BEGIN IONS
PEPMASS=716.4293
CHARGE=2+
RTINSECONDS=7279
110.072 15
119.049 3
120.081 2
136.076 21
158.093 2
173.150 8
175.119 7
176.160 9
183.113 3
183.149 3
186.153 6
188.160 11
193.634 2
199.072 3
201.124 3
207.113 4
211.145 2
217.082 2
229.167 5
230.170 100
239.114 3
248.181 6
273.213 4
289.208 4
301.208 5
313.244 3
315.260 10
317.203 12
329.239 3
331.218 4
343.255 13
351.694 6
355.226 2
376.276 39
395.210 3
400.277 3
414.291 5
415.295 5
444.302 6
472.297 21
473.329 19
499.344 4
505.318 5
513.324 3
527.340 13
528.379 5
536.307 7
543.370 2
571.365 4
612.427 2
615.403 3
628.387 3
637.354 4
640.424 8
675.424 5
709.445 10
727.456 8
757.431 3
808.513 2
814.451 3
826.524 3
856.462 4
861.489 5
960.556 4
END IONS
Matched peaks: y1 +K(tmt) 376.276, y2 +E 505.318, y4 +GI 675.424, y6 +GE 861.489, y7 +V 960.556, b1 +(tmt)-L 343.255, b2 +E 472.297, b3 +V 571.365, b4 +G 628.387, b5 +E 757.431, b6 +G 814.451, a1 315.260, a2 444.302, a3 543.370, whole tag 230.170
Shortlist:
1. (tmt)-LEVGEGIEK(tmt) (0.99)
Modified residues: a TMT 6/10/11-plex tag on the N-terminus and a TMT 6/10/11-plex tag on K9
Explained intensity: 45%
Measured neutral mass: 1430.844 Da
Order taken from the database: none

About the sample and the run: The digestion used trypsin. The instrument in this experiment was Q Exactive HF; ions were fragmented by HCD.